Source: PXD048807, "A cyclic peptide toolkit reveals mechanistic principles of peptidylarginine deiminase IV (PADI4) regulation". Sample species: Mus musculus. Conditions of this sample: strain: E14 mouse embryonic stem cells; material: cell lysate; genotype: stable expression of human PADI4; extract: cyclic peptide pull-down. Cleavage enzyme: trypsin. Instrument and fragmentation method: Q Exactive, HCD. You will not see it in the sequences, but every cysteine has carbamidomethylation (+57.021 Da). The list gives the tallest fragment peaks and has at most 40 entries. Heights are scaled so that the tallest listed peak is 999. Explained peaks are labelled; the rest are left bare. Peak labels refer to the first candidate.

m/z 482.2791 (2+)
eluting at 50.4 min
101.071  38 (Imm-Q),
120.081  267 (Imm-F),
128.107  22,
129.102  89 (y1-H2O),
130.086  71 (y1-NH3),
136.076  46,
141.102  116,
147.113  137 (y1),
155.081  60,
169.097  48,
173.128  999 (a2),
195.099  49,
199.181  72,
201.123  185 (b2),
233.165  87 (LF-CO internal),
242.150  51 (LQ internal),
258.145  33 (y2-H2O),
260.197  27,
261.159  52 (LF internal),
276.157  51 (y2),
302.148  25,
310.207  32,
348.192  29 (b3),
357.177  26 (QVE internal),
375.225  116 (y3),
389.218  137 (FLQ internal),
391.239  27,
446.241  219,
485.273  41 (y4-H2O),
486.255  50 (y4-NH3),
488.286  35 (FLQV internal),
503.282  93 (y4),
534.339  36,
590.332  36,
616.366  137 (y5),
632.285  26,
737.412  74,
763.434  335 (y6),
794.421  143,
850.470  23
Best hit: SLFLQVEK (99%)
Mods: none
Molecular formula: C45H74N10O13
Monoisotopic mass: 962.5437 Da
Precursor mass error: -0.0 ppm
Explained intensity: 74%
Cleavages seen: 6 of 7
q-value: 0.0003
From protein: E3 ubiquitin-protein ligase TRIM71 (Trim71, Q1PSW8)
Species: Mus musculus
Precursor neutral mass: 962.544 Da